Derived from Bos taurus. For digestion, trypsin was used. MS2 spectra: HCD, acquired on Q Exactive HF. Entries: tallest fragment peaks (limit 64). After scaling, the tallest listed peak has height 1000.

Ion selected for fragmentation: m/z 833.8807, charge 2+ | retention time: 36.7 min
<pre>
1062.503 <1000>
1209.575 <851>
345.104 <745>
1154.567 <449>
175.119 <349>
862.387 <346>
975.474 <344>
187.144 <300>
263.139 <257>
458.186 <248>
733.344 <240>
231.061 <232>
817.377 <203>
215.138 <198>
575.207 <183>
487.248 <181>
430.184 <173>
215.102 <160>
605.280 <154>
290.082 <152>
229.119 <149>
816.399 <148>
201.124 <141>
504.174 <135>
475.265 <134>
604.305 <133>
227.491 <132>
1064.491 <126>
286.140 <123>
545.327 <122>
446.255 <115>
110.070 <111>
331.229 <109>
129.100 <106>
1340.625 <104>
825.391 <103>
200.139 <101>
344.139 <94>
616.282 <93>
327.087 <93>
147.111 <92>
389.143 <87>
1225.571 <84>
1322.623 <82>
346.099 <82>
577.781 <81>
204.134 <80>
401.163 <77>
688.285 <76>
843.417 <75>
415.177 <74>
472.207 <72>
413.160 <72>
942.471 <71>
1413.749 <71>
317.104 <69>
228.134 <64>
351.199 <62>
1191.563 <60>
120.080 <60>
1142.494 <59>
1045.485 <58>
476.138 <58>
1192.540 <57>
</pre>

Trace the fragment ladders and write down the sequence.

The precursor ion (m/z 833.8807, charge 2+) has a neutral mass of 1665.747 Da.

y series read C-terminus first; origin at water plus a proton (19.018):
y1 175.119: +156.101 = R
y? 475.265: +300.146 = a gap (residues unknown)
y? 604.305: +129.040 = E
y? 733.344: +129.039 = E
y? 862.387: +129.043 = E
y? 975.474: +113.087 = L/I
y? 1062.503: +87.029 = S
y? 1209.575: +147.072 = F
Whole peptide (MH+) minus the last y ion: 457.18 = a gap (residues unknown)

b series from the N-terminal end, starting value H+ (1.007):
b2 231.061: +230.054 = a mass that would fit D + D
b3 345.104: +114.043 = N
b4 458.186: +113.082 = L/I

The steps fix <gap 230.054>NLFSLEEE<gap 300.146>R, where a mass stands for residues that they leave open. Each L may be isoleucine.

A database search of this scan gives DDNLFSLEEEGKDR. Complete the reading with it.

DD weighs 230.054, for the gap of 230.054.
GKD weighs 300.143, for the gap of 300.146.
Peptide mass: 1665.748 Da (calculated).

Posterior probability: 99%
Peak assignments:
ion	m/z
y1	175.119
y4	475.265
y5	604.305
y6	733.344
y7	862.387
y8	975.474
y9	1062.503
y10	1209.575
b2	231.061
b3	345.104
b4	458.186
y9-17	1045.485
y10-18	1191.563
y10-17	1192.540
int. NL-28	200.139
int. SL	201.124
int. NL	228.134
imm(F)	120.080